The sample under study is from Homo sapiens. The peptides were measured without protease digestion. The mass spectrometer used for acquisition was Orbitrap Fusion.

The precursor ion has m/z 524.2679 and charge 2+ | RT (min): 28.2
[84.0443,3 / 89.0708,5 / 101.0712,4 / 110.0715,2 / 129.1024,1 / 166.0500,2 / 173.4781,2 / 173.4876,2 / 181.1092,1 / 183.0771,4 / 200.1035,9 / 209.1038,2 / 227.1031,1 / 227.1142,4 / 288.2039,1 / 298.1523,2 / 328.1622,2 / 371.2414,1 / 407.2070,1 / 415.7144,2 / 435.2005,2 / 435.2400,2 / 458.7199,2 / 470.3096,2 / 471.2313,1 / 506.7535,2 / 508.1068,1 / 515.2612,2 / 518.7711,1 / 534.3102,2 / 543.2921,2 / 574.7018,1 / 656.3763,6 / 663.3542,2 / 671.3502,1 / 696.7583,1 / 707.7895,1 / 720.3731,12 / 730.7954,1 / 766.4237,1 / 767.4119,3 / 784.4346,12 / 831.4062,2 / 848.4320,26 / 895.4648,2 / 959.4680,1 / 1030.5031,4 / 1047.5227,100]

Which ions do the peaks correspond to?
84.0443: imm E-H2O; 101.0712: imm Q; 183.0771: b_2-NH3+; 200.1035: b_2+; 288.2039: y_2+; 328.1622: b_3+; 371.2414: y_3-CH4SO+; 415.7144: y_7-H2O++; 435.2400: y_3+; 458.7199: b_8++; 470.3096: y_4-CH4SO+; 515.2612: p-H2O++; 534.3102: y_4+; 656.3763: y_6-CH4SO+; 663.3542: y_5+; 720.3731: y_6+; 784.4346: y_7-CH4SO+; 831.4062: y_7-NH3+; 848.4320: y_7+; 959.4680: y_8-NH3+; 1047.5227: p+

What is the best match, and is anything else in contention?
AQQGEVM(+15.99)RL
Confidence: confident

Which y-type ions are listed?
y2, y3, y4, y5, y6 and y7.

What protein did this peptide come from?
Exportin-5 (XPO5, Q9HAV4), residues 441 to 449.

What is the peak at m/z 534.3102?
Peak at m/z 534.3102, assigned y_4+: the last 4 residues (VMRL), charge 1+.

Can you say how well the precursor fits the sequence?
Referenced to the computed m/z of 524.2662, the error is +3.2 ppm.